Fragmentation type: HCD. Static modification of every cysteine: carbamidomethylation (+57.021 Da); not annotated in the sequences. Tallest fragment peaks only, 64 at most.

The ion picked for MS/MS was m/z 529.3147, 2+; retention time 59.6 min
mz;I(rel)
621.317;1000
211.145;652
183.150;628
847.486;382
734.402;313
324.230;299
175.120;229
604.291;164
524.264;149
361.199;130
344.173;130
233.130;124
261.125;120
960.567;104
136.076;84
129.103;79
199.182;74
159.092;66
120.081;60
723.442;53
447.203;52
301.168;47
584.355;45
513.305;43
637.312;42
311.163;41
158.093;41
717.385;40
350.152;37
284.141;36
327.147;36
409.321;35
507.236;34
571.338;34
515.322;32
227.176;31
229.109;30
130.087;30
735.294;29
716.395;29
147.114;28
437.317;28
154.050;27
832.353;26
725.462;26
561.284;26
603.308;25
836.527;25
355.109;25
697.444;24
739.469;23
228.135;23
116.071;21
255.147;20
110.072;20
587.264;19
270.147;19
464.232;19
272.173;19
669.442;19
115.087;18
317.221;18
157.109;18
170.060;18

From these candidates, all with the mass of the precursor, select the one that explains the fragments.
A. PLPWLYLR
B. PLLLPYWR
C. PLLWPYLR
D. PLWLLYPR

Selected: B, PLLLPYWR.

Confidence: 0.99
Peaks accounted for: 175.120 (y1); 361.199 (y2); 524.264 (y3); 621.317 (y4); 311.163 (y4 2+); 734.402 (y5); 847.486 (y6); 960.567 (y7); 211.145 (b2); 324.230 (b3); 437.317 (b4); 157.109 (y1-H2O); 158.093 (y1-NH3); 344.173 (y2-NH3); 507.236 (y3-NH3); 603.308 (y4-H2O); 604.291 (y4-NH3); 183.150 (a2); 409.321 (a4); 199.182 (LL-CO internal); 227.176 (LL internal); 233.130 (PY-CO internal); 261.125 (PY internal); 350.152 (YW internal); 447.203 (PYW internal); 136.076 (Y immonium); 159.092 (W immonium)